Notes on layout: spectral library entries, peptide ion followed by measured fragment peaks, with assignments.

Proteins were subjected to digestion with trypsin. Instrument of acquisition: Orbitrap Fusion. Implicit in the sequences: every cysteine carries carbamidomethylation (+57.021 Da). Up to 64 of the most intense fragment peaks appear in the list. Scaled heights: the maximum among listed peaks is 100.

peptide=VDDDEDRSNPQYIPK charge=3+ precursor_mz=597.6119
[129.102, 13%] y1-H2O
[130.086, 3%] y1-NH3
[136.076, 20%] immonium Y
[147.113, 12%] y1
[169.097, 18%]
[175.119, 3%]
[187.108, 19%] a2
[215.102, 22%] b2
[226.118, 16%] int PQ
[226.155, 17%] y2-H2O
[231.061, 2%] int DD
[242.150, 3%]
[244.165, 100%] y2
[330.129, 3%] b3
[331.197, 3%]
[357.250, 9%] y3
[373.216, 6%] y6^2
[389.181, 10%] int PQY
[424.148, 3%]
[473.697, 3%]
[474.822, 6%]
[495.221, 5%]
[502.267, 4%] int PQYI
[520.315, 4%] y4
[529.214, 3%]
[531.208, 7%]
[551.803, 3%] y9^2
[578.216, 4%]
[586.727, 8%]
[602.250, 2%]
[609.323, 3%] y10^2
[610.746, 6%]
[634.356, 5%]
[635.357, 7%]
[653.735, 2%]
[668.258, 6%]
[673.841, 4%] y11^2
[731.355, 6%] y12^2
[745.428, 5%] y6
[746.263, 2%]
[788.867, 16%] y13^2
[789.941, 3%]
[832.307, 8%]
[832.504, 3%]
[837.862, 3%] y14-NH3^2
[838.375, 5%]
[840.457, 3%]
[846.379, 29%] y14^2
[904.596, 2%]
[929.325, 3%]
[931.507, 3%]
[942.396, 2%]
[947.334, 15%]
[953.578, 4%]
[1046.404, 7%] b9
[1057.410, 7%]
[1172.445, 11%]
[1218.545, 4%]
[1220.487, 7%]
[1305.573, 9%]
[1333.562, 15%]
[1335.505, 13%]
[1420.595, 10%]
[1448.596, 17%]
Confidence in the match: confident, 99%

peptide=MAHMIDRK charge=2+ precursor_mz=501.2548
[129.102, 8%] y1-H2O
[130.068, 9%]
[138.066, 6%]
[166.061, 7%]
[173.542, 5%]
[175.090, 14%] a2
[175.119, 21%]
[181.108, 6%] int AH-CO
[192.076, 8%]
[193.108, 24%]
[209.103, 19%] int AH
[217.137, 4%]
[223.155, 5%]
[235.119, 6%]
[241.111, 6%] int HM-CO
[266.124, 2%]
[269.106, 16%] int HM
[278.125, 2%]
[286.187, 5%] y2-NH3
[290.146, 3%]
[296.135, 8%]
[296.152, 2%]
[303.213, 31%] y2
[322.132, 12%] b3-H2O
[327.163, 4%]
[336.168, 51%]
[340.143, 37%] b3
[345.693, 2%]
[354.167, 2%]
[364.179, 4%]
[371.686, 4%]
[382.190, 2%] int HMI
[385.218, 2%] int IDR
[391.209, 4%] y6-H2O^2
[391.704, 2%] y6-NH3^2
[400.215, 45%] y6^2
[403.230, 22%]
[405.207, 2%]
[418.241, 8%] y3
[435.734, 7%] y7^2
[437.206, 5%]
[471.181, 2%] b4
[497.218, 5%] int HMID
[513.313, 2%] y4-H2O
[514.299, 2%] y4-NH3
[516.261, 7%] int MIDR
[531.324, 44%] y4
[534.269, 58%]
[553.320, 6%]
[568.253, 2%]
[600.313, 2%]
[601.309, 2%]
[611.295, 2%]
[644.355, 8%] y5-H2O
[645.338, 10%] y5-NH3
[662.365, 100%] y5
[671.328, 19%]
[690.380, 2%]
[742.365, 7%]
[782.392, 2%] y6-NH3
[787.429, 10%]
[799.423, 23%] y6
[870.459, 7%] y7
[988.621, 2%]
Confidence in the match: confident, 99%

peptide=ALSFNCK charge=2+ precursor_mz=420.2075
[120.081, 6%] immonium F
[129.102, 5%] y1-H2O
[130.086, 2%] y1-NH3
[132.077, 9%]
[133.043, 3%] immonium C(cam)
[141.102, 1%]
[147.113, 4%] y1
[148.066, 2%]
[148.075, 2%]
[148.084, 4%]
[148.104, 6%]
[148.113, 4%]
[148.122, 2%]
[148.131, 1%]
[157.133, 100%] a2
[173.128, 1%] int LS-CO
[173.562, 2%]
[175.119, 1%]
[185.128, 18%] b2
[201.123, 2%] int LS
[207.113, 17%] int SF-CO
[216.134, 2%]
[217.097, 1%] int SF-H2O
[234.124, 1%] int FN-CO
[235.108, 9%] int SF
[247.086, 3%] int NC-CO
[258.054, 1%]
[262.119, 3%] int FN
[271.122, 1%]
[272.106, 2%]
[272.160, 1%] b3
[275.081, 11%] int NC
[289.133, 6%] y2-H2O
[290.117, 6%] y2-NH3
[293.091, 2%]
[307.143, 48%] y2
[330.179, 1%]
[331.140, 2%] int SFN-H2O
[341.128, 1%]
[349.150, 7%] int SFN
[359.137, 3%]
[366.177, 9%]
[369.122, 2%]
[376.164, 3%]
[386.149, 2%]
[387.132, 3%]
[388.725, 1%]
[397.730, 4%]
[404.160, 17%] y3-NH3
[422.151, 2%] int FNC
[478.231, 1%]
[481.186, 1%]
[509.181, 4%] int SFNC
[551.227, 3%] y4-NH3
[568.255, 13%] y4
[571.304, 2%]
[579.224, 2%]
[620.249, 1%]
[637.276, 1%] y5-H2O
[638.260, 6%] y5-NH3
[655.287, 58%] y5
[665.271, 6%]
[750.359, 2%] y6-H2O
[768.372, 3%] y6
Confidence in the match: confident, 99%

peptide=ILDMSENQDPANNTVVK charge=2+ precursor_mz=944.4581
[129.102, 5%] y1-H2O
[130.086, 6%] y1-NH3
[147.113, 9%] y1
[148.042, 3%]
[148.051, 3%]
[148.059, 4%]
[148.068, 5%]
[148.077, 10%]
[148.086, 13%]
[148.106, 15%]
[148.115, 11%]
[148.124, 6%]
[148.133, 4%]
[148.141, 5%]
[173.563, 5%]
[199.181, 19%] a2
[209.103, 7%]
[219.080, 6%] int MS
[227.175, 10%] b2
[229.118, 4%] int LD
[243.108, 4%] int NQ
[246.181, 13%] y2
[247.075, 5%] int DM
[316.095, 7%] int DMS-H2O
[322.186, 4%]
[334.106, 9%] int DMS
[342.202, 58%] b3
[345.249, 7%] y3
[397.183, 4%] int PANN
[397.246, 5%]
[429.180, 6%]
[445.139, 7%]
[445.247, 3%]
[446.296, 6%] y4
[447.189, 3%] int LDMS
[480.219, 5%]
[498.229, 3%] int PANNT
[558.225, 3%]
[560.274, 3%] b5
[560.339, 10%] y5
[574.208, 5%]
[579.289, 5%]
[597.300, 7%] int PANNTV
[674.383, 8%] y6
[679.340, 4%]
[689.314, 3%] b6
[696.366, 6%]
[712.330, 4%]
[745.424, 4%] y7
[782.958, 15%]
[824.459, 4%] y8-H2O
[825.446, 6%] y8-NH3
[842.473, 100%] y8
[957.499, 27%] y9
[1046.446, 4%] b9
[1068.532, 6%] y10-NH3
[1085.551, 9%] y10
[1123.527, 3%]
[1182.567, 5%] y11-NH3
[1199.600, 17%] y11
[1311.617, 3%] y12-NH3
[1328.642, 11%] y12
[1415.676, 14%] y13
[1661.742, 3%] y15
Confidence in the match: confident, 99%

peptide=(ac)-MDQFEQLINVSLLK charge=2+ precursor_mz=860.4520
[120.081, 13%] immonium F
[120.689, 4%]
[126.982, 5%]
[129.066, 9%]
[129.102, 28%] y1-H2O
[130.085, 7%] y1-NH3
[133.061, 29%]
[133.327, 5%]
[136.075, 11%]
[136.155, 5%]
[138.868, 5%]
[139.508, 6%]
[146.063, 14%] a1
[147.112, 15%] y1
[153.586, 6%]
[174.058, 26%] b1
[226.082, 11%]
[232.462, 7%]
[244.092, 100%] int DQ
[252.753, 6%]
[260.196, 23%] y2
[289.085, 24%] b2
[302.116, 8%]
[306.112, 18%]
[328.130, 8%]
[346.139, 10%]
[357.669, 6%]
[363.167, 8%]
[373.280, 13%] y3
[391.162, 8%] int DQF
[405.177, 13%] int QFE
[417.143, 33%] b3
[460.312, 43%] y4
[465.180, 11%]
[466.184, 11%]
[527.316, 9%]
[559.379, 20%] y5
[564.211, 37%] b4
[596.251, 8%]
[596.439, 7%]
[596.574, 8%]
[656.386, 8%]
[673.424, 46%] y6
[693.252, 14%] b5
[786.508, 33%] y7
[874.426, 8%]
[899.591, 21%] y8
[934.398, 15%] b7
[966.755, 8%]
[1027.651, 17%] y9
[1114.970, 8%]
[1156.691, 24%] y10
[1303.761, 18%] y11
[1606.836, 9%]
Confidence in the match: confident, 99%

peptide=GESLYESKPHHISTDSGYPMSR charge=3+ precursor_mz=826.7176
[121.490, 8%]
[122.698, 10%]
[129.102, 28%]
[131.647, 8%]
[136.075, 15%] immonium Y
[141.066, 11%]
[147.530, 10%]
[159.076, 21%] a2
[173.129, 14%]
[175.119, 25%] y1
[182.008, 10%]
[187.071, 31%] b2
[196.031, 12%]
[201.528, 11%]
[216.135, 13%] int SK
[235.119, 19%] int PH
[241.106, 11%]
[256.092, 55%] b3-H2O
[274.103, 73%] b3
[280.688, 12%]
[292.507, 11%]
[324.333, 11%]
[341.181, 19%]
[359.192, 14%]
[369.176, 14%] b4-H2O
[490.244, 24%] y4
[532.245, 16%] b5-H2O
[619.304, 15%]
[619.801, 20%]
[633.295, 29%] b11^2
[672.339, 17%]
[673.732, 15%]
[675.808, 25%] y12^2
[689.841, 15%] b12^2
[711.342, 15%]
[755.372, 34%]
[765.029, 33%]
[777.927, 22%]
[792.864, 69%] y14^2
[797.363, 51%] y7
[808.893, 13%]
[830.411, 13%]
[900.426, 42%] y16^2
[912.388, 23%] y8
[955.946, 14%] y17-H2O^2
[964.949, 54%] y17^2
[1013.436, 20%] y9
[1046.485, 100%] y18^2
[1100.461, 95%] y10
[1101.487, 52%]
[1101.603, 19%]
[1102.465, 17%]
[1103.534, 13%]
[1129.538, 18%]
[1147.041, 17%]
[1213.547, 69%] y11
[1350.611, 23%] y12
[1390.280, 14%]
[1537.128, 14%]
[1584.710, 19%] y14
[1963.597, 16%]
Confidence in the match: confident, 99%